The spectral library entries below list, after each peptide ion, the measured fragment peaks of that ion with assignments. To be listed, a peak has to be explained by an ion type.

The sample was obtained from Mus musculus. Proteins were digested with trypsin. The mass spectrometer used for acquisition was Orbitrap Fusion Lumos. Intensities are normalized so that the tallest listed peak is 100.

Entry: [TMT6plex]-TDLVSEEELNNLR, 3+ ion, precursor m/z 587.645
102.055 21 imm E
175.119 20 y1
189.087 10 int SE-28
199.071 7 int SE-18
217.082 15 int SE
228.134 3 int LN
229.093 4 int NN
230.170 25 whole tag
231.097 5 int EE-28
241.082 10 int EE-18
259.092 10 int EE
271.176 3 y2-17
288.203 9 y2
328.114 4 int SEE-18
331.218 3 b1
342.177 3 int LNN
346.124 4 int SEE
385.219 4 y3-17
402.245 10 y3
446.244 64 b2
499.262 6 y4-17
516.288 41 y4
531.333 7 a3
559.328 100 b3
612.345 3 y5-17
629.372 37 y5
630.403 7 a4
658.396 50 b4
717.434 3 a5
727.418 24 b5-18
740.404 5 y6-18
745.428 20 b5
758.414 35 y6
846.476 3 a6
856.460 5 b6-18
869.444 7 y7-18
874.470 19 b6
887.456 26 y7
998.489 5 y8-18
1003.512 9 b7
1016.499 10 y8
1085.520 4 y9-18
1086.515 4 y9-18 iso1
1103.529 20 y9
1132.553 9 b8
Posterior probability: 0.99

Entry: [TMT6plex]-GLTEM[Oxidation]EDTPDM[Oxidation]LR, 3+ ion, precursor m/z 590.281
102.055 12 imm E
175.119 22 y1
185.092 6 int PD-28
213.086 16 int PD
217.081 10 int DT
230.170 24 whole tag
259.074 8 int EM[Oxidation]-18
277.085 14 int EM[Oxidation]
287.191 9 b1
292.163 9 y5-64(2+)
324.162 31 y5(2+)
371.240 20 y3-64
372.280 10 a2
400.275 37 b2
435.238 9 y3
473.328 10 a3
483.312 20 b3-18
486.266 13 y4-64
501.323 41 b3
550.264 13 y4
583.319 63 y5-64
602.370 19 a4
612.354 8 b4-18
630.365 100 b4
647.317 65 y5
684.366 26 y6-64
713.402 12 b5-64
748.365 21 y6
777.401 20 b5
799.393 21 y7-64
842.444 7 b6-64
845.380 7 y7-18
863.392 14 y7
906.442 7 b6
928.435 12 y8-64
957.471 12 b7-64
992.433 9 y8
1021.468 9 b7
Posterior probability: 0.99